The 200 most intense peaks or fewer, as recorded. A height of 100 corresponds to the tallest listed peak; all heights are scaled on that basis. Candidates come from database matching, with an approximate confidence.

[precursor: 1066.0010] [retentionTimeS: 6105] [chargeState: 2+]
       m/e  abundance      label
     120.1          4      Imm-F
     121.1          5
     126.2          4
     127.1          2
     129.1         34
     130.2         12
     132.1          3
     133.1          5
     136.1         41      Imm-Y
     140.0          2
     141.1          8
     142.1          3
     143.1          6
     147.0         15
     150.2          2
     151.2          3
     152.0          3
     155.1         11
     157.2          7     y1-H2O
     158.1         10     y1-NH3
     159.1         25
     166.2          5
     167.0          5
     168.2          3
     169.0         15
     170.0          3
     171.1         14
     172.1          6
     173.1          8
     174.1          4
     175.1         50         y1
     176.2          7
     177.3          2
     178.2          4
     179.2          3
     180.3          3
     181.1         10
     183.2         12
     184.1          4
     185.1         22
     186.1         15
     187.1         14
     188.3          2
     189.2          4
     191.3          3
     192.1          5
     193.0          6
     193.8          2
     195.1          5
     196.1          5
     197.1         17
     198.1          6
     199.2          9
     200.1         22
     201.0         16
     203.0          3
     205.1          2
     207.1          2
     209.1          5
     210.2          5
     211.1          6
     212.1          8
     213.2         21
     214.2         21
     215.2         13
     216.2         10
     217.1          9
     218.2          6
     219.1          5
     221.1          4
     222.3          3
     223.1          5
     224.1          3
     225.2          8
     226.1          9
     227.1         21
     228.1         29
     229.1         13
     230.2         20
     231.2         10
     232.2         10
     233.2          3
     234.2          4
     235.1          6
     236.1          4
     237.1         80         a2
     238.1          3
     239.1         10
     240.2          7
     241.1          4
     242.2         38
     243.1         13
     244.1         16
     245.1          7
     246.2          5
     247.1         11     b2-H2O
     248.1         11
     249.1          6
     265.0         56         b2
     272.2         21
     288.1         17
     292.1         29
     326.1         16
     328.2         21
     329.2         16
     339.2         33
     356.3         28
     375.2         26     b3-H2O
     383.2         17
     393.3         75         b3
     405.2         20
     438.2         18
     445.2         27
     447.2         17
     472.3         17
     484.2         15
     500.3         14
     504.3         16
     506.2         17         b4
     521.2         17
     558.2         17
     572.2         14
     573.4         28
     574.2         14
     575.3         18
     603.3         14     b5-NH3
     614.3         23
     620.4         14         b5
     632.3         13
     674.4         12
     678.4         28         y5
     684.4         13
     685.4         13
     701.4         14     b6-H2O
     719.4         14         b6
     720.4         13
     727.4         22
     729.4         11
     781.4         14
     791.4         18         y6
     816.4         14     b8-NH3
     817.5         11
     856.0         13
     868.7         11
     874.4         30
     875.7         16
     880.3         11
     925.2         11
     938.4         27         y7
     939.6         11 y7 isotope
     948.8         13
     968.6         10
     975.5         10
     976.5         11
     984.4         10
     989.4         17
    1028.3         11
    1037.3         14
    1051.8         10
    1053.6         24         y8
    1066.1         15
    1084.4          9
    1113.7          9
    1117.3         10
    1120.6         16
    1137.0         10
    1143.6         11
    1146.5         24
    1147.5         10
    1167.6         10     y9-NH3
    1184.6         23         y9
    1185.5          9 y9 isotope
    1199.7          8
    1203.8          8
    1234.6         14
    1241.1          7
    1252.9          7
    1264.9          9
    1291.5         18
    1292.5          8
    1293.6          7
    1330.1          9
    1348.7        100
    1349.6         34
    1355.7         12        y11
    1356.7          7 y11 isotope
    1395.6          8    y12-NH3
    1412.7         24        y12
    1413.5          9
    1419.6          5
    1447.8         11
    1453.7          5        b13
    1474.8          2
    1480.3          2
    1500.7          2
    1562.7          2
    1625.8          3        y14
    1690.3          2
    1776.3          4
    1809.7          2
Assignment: TYQLNVGGNMDFLNM[Oxidation]LER
Certainty: 0.99
Elemental formula: C91H143N25O30S2 | Monoisotopic mass: 2129.9874 Da | Bond coverage: 12 of 17 | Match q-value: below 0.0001 | Source protein: Inositol-3-phosphate synthase (ino1, A0R7G6) | Taxon: Mycolicibacterium smegmatis | Residues the ladder does not order: T1-Y2, G8-N9, N14-E17

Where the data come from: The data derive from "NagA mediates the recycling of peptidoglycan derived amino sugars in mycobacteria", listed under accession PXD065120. The analysed material came from Mycolicibacterium smegmatis. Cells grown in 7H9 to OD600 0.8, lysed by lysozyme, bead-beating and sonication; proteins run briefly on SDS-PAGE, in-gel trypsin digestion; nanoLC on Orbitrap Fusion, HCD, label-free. The sample: material: whole cells; medium: Middlebrook 7H9; time: mid-exponential phase (OD600 0.8); genotype: nagA deletion mutant. Digested with trypsin. Tandem mass spectra were obtained on Orbitrap Fusion. Fragment m/z values are accurate only to about 0.5.